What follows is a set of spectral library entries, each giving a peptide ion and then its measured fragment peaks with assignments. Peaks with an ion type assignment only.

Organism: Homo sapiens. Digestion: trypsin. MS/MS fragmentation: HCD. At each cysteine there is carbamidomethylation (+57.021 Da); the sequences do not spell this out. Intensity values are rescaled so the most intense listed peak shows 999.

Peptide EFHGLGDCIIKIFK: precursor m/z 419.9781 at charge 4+
102.055 187 (a1)
110.071 412 (imm(H))
120.081 616 (imm(F))
129.102 999 (y1-H2O)
130.086 377 (y1-NH3)
133.043 508 (imm(C(cam)))
147.112 595 (y1)
173.055 190 (internal GD)
198.587 150 (b3-H2O 2+)
242.186 189 (internal IK)
276.064 305 (internal DC)
285.133 142 (internal FH)
294.181 629 (y2)
324.725 150 (y5 2+)
333.085 302 (internal GDC)
396.166 585 (b3-H2O)
407.265 352 (y3)
453.188 909 (b4-H2O)
461.283 499 (y7 2+)
518.795 366 (y8 2+)
535.359 424 (y4)
547.306 624 (y9 2+)
566.271 384 (b5-H2O)
623.291 193 (b6-H2O)
648.443 588 (y5)
738.321 154 (b7-H2O)
761.528 222 (y6)
Confidence: secure

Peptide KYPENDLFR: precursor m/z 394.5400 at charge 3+
120.082 275 (imm(F))
136.077 154 (imm(Y))
158.094 47 (y1-NH3)
175.121 390 (y1)
227.105 112 (internal PE)
274.156 41 (b2-H2O)
292.169 146 (b2)
305.163 103 (y2-NH3)
322.190 999 (y2)
341.149 78 (internal PEN)
389.224 43 (b3)
435.275 277 (y3)
456.177 166 (internal PEND)
518.265 107 (b4)
550.304 215 (y4)
730.314 48 (b6-NH3)
747.335 123 (b6)
Confidence: secure

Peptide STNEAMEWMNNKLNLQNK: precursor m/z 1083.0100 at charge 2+
226.082 349 (internal NE-H2O)
244.093 777 (internal NE)
244.129 277 (y2-NH3)
261.156 895 (y2)
285.120 188 (b3-H2O)
297.119 175 (internal NEA-H2O)
315.130 893 (internal NEA)
371.205 505 (y3-H2O)
372.188 679 (y3-NH3)
389.217 328 (y3)
432.173 534 (b4)
485.199 351 (b5-H2O)
486.186 370 (b5-NH3)
502.299 570 (y4)
503.213 701 (b5)
616.340 880 (y5)
634.251 308 (b6)
729.435 642 (y6)
763.291 366 (b7)
857.523 315 (y7)
867.416 179 (y14 2+)
971.570 354 (y8)
1030.487 319 (y17-H2O 2+)
1068.578 480 (y9-NH3)
1085.617 999 (y9)
1199.622 377 (y10-NH3)
1216.638 872 (y10)
1385.700 474 (y11-NH3)
1402.720 911 (y11)
1514.740 303 (y12-NH3)
1531.761 726 (y12)
1662.815 539 (y13)
Confidence: secure